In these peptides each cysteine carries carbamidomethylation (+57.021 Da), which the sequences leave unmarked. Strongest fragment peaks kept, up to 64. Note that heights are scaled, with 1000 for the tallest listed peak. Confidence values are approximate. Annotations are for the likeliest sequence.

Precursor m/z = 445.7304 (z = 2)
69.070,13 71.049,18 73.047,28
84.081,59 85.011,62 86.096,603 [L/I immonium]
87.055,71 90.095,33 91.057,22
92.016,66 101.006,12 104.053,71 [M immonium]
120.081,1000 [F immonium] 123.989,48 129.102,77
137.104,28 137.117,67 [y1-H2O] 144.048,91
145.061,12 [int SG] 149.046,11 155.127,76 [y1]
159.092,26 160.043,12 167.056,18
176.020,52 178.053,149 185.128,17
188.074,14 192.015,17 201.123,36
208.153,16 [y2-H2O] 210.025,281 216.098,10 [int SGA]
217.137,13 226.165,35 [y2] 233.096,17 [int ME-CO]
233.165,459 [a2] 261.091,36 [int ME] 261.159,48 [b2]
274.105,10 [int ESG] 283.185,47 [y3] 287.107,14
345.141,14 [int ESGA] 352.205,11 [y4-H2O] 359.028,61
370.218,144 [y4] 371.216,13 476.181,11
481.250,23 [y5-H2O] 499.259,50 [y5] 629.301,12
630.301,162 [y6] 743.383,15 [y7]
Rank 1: FIMESGAK(+8), confident
Modifications: a heavy SILAC label on K8
Theoretical neutral mass: 889.4459 Da
Share of listed intensity explained: 68%
Cleavages seen: 7 of 7
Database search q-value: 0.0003
Organism: Homo sapiens

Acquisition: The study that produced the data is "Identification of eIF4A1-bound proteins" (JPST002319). This sample is of Homo sapiens origin. Enzyme used for proteolysis: trypsin. Spectra were acquired on Q Exactive.